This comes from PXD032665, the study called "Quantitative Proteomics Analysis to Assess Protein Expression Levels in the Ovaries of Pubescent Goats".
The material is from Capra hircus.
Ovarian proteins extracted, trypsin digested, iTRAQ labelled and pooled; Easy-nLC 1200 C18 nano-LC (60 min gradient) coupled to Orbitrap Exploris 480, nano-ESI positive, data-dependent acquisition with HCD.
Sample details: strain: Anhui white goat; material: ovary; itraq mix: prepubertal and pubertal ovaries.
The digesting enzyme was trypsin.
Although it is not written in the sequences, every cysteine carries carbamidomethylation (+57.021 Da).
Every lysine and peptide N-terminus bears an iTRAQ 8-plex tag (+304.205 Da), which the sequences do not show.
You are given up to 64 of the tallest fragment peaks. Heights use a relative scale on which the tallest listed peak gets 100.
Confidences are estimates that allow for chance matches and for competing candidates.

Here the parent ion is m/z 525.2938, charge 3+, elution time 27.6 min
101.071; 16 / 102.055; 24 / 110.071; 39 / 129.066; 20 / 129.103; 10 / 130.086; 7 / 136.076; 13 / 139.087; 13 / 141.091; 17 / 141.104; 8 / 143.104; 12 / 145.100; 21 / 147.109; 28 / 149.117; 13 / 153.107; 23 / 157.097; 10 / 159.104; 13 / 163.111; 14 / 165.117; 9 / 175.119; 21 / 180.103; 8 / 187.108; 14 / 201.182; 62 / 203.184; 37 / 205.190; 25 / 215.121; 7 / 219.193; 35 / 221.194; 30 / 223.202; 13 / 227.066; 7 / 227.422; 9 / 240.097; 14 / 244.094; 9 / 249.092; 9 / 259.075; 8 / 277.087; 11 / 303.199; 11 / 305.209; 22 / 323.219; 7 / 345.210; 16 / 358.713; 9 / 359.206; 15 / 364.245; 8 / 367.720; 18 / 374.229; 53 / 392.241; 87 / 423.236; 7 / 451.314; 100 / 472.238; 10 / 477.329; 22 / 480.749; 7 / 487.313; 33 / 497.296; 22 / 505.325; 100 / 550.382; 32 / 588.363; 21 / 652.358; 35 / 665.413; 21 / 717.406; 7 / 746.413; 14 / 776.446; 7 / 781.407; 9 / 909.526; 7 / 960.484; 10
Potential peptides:
1) SLM(+15.99)EQDVK - 99%
Calculated mass: 1572.8643 Da | From protein: FERM domain containing kindlin 2 (FERMT2, A0A452FVF2) | Position in protein: 258-265 | Protein's organism: Capra hircus | Observed mass: 1572.860 Da | Residues whose order the peaks leave open: none
Annotation: immonium Q 101.071; immonium E 102.055; intact tag 305.209; a(1) 364.245; b(1) 392.241; y(1) 451.314; a(2) 477.329; b(2)-H2O 487.313; b(2) 505.325; y(2) 550.382; b(3)-CH4SO 588.363; b(3) 652.358; y(3) 665.413; b(4)-CH4SO 717.406; y(4)-NH3 776.446; b(4) 781.407; b(6)-CH4SO 960.484